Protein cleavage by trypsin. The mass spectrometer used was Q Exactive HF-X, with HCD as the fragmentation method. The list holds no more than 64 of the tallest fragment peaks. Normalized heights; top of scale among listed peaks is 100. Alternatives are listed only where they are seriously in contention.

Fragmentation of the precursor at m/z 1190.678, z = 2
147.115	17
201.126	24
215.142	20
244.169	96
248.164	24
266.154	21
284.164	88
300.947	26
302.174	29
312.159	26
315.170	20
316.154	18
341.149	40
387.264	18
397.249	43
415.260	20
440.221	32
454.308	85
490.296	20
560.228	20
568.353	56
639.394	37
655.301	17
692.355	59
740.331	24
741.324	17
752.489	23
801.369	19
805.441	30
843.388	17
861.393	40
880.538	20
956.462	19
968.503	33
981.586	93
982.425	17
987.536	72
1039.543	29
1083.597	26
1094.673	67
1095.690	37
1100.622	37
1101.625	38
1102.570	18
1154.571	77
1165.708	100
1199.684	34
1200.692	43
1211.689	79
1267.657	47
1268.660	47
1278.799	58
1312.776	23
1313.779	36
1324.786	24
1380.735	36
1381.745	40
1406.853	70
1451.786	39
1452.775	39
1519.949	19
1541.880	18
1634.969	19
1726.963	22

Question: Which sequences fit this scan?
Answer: VTTISDEDIQLAITQLANPLPK [0.90]

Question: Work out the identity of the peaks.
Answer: [(147.115, "y1"), (244.169, "y2"), (454.308, "y4"), (568.353, "y5"), (639.394, "y6"), (880.538, "y8"), (981.586, "y9"), (1094.673, "y10"), (1165.708, "y11"), (1278.799, "y12"), (1406.853, "y13"), (1519.949, "y14"), (1634.969, "y15"), (201.126, "b2"), (302.174, "b3"), (415.260, "b4"), (861.393, "b8"), (284.164, "b3-H2O"), (397.249, "b4-H2O"), (843.388, "b8-H2O"), (956.462, "b9-H2O"), (1268.660, "b12-H2O"), (1381.745, "b13-H2O"), (387.264, "a4"), (215.142, "int. TI"), (316.154, "int. ISD")]
Looks chimeric with: ELSLNDQQALIDAYISDLETK [z=2] - y2 248.164, y4 490.296, y6 692.355, y7 805.441, y8 968.503, y9 1039.543, y10 1154.571, y11 1267.657, y12 1380.735, y13 1451.786